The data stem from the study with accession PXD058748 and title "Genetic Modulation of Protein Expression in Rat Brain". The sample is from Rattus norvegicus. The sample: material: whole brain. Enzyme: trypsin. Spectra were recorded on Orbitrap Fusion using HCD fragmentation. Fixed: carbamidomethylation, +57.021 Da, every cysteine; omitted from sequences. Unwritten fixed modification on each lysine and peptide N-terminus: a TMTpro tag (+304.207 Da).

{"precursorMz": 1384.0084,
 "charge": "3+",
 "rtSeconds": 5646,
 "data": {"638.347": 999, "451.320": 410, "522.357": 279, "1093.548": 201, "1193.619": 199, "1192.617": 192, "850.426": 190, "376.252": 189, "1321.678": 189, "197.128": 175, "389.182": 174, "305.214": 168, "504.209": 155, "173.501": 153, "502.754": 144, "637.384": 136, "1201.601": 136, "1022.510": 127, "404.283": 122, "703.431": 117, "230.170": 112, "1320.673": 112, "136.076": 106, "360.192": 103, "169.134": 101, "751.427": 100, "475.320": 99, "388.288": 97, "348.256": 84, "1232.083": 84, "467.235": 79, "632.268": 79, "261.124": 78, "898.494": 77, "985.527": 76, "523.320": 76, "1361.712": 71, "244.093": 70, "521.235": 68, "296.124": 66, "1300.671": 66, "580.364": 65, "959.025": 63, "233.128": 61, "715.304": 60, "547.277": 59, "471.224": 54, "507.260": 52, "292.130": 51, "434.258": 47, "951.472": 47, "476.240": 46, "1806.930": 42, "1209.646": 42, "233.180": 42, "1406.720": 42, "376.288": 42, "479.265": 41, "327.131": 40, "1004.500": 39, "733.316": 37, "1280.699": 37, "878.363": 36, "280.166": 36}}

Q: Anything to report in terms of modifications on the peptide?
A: None to report.

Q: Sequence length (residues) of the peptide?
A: It has 31 residues.

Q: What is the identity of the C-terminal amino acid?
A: K = lysine.

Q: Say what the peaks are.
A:
638.347,b3
451.320,y1
522.357,y2
1093.548,b8
1193.619,b9 isotope
1192.617,b9
850.426,b5
376.252,b1
197.128,internal-PV
389.182,internal-QPY
305.214,cleaved tag
504.209,internal-PYQD
637.384,y3
1201.601,y8
1022.510,b7
1320.673,b10
136.076,immonium Y
360.192,internal-PVY
169.134,internal-PV-CO
751.427,y4
348.256,a1
632.268,internal-PYQDQ
261.124,internal-PY
898.494,y5
985.527,y6
523.320,b2
244.093,internal-QD
521.235,internal-QTYQ
1300.671,y9
233.128,internal-PY-CO
507.260,internal-PVYF
292.130,internal-YQ
951.472,b6
1806.930,y13
1004.500,b7-H2O
733.316,internal-PYQDQT

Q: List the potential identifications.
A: AFDPDTAAVQPYQDQTYQPVYFVSESFNDAK
Confidence: 0.99

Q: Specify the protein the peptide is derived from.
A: Tyrosine 3-monooxygenase (Th, P04177), residues 412 to 442.

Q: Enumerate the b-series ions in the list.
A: b1, b2, b3, b5, b6, b7, b8, b9 and b10.

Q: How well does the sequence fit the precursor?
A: We calculate m/z 1384.0120, so the error is -2.6 ppm.